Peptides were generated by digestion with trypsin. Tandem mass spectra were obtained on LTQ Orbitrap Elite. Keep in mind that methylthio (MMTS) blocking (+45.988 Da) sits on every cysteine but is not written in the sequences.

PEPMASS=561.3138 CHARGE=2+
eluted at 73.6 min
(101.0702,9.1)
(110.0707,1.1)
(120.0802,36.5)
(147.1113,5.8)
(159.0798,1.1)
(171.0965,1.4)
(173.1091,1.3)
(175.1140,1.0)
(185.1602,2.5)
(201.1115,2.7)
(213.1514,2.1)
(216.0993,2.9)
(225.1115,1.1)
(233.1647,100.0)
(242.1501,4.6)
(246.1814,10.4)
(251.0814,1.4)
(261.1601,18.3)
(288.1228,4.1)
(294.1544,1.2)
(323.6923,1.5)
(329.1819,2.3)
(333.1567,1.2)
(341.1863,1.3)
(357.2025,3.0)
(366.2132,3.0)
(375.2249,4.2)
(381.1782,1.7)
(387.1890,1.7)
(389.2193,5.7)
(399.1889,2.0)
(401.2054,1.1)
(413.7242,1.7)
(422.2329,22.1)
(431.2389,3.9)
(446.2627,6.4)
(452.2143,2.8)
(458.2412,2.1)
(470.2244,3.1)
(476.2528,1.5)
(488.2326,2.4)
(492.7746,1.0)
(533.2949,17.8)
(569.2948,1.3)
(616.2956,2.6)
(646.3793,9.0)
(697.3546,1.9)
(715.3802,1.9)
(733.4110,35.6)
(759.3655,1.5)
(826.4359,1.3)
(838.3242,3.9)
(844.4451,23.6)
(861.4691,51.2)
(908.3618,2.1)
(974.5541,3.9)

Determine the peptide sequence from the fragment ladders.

Since the precursor at m/z 561.3138 has charge 2+, its neutral mass is 1120.613 Da.

Reading the y ions from the C-terminus, with water plus a proton (19.018) as the start:
y1 147.1113: +128.0935 = K
y2 246.1814: +99.0701 = V
y3 375.2249: +129.0435 = E
y4 446.2627: +71.0378 = A
y5 533.2949: +87.0322 = S
y6 646.3793: +113.0844 = L/I
y7 733.4110: +87.0317 = S
y8 861.4691: +128.0581 = Q
y9 974.5541: +113.0850 = L/I
Interval from the last y ion to the full peptide (MH+): 147.07 = F

For the b series, read from the N-terminus and start from a proton (1.007):
b2 261.1601: +260.1528 = perhaps F + L/I (order unknown)
b3 389.2193: +128.0592 = Q
b4 476.2528: +87.0335 = S

With a calculated mass of 1120.613 Da, FIQSLSAEVK is the matched peptide. The mass differences alone cannot distinguish L from I.

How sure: 99%
Marked peaks: immonium Q = 101.0702, immonium F = 120.0802, y1 = 147.1113, QS internal = 216.0993, a2 = 233.1647, IQ internal = 242.1501, y2 = 246.1814, b2 = 261.1601, y6(2+) = 323.6923, IQS internal = 329.1819, y3 = 375.2249, SAEV internal = 387.1890, b3 = 389.2193, LSAE internal = 401.2054, y8-H2O(2+) = 422.2329, y8(2+) = 431.2389, y4 = 446.2627, b4-H2O = 458.2412, b4 = 476.2528, y5 = 533.2949, y6 = 646.3793, y7 = 733.4110, y8-NH3 = 844.4451, y8 = 861.4691, y9 = 974.5541